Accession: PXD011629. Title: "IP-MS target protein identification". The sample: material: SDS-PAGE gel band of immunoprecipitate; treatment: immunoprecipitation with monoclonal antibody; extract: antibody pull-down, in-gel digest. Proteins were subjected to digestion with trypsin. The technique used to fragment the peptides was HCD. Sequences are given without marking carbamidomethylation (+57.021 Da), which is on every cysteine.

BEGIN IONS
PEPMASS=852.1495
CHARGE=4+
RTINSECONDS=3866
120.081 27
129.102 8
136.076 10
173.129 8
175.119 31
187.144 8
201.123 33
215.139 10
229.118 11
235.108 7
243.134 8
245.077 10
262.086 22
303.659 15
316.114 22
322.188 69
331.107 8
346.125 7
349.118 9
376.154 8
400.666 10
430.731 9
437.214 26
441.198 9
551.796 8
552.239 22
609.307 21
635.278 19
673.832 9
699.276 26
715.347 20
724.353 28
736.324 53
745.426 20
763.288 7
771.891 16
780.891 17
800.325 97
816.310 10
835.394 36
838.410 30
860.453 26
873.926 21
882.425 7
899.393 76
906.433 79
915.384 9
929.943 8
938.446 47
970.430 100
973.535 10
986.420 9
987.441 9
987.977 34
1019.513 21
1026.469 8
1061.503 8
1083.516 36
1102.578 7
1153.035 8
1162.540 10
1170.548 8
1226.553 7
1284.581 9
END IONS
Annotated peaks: 175.119: y1 +R; 322.188: y2 +F; 437.214: y3 +D; 552.239: y4 +D; 816.310: y6 +TM[+31.9898]; 915.384: y7 +V; 986.420: y8 +A; 129.102: b2 2+ +KK; 745.426: b6; 860.453: b7 +D; 430.731: b7 2+; 973.535: b8 +L; 1102.578: b9 +E; 551.796: b9 2+; 609.307: b10 2+ +D; 673.832: b11 2+ +E; 724.353: b12 2+ +T; 780.891: b13 2+ +I; 838.410: b14 2+ +D; 873.926: b15 2+ +A; 938.446: b16 2+ +E; 987.977: b17 2+ +V; 715.347: b12-H2O 2+; 771.891: b13-H2O 2+; 929.943: b16-NH3 2+; 316.114: internal-DAE; 346.125: internal-DET; 376.154: internal-M[+15.9949]DL; 120.081: F immonium
Peptide: KKM[+15.9949]DLIDLEDETIDAEVMNSLAVTM[+31.9898]DDFR [probable]
PTMs: oxidation on M3 and dioxidation on M25
Molecular formula: C142H233N35O55S3
Theoretical neutral mass: 3404.5673 Da
Intensity explained: 42%
Bonds covered: 20 of 28
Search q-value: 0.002
Observed mass: 3404.569 Da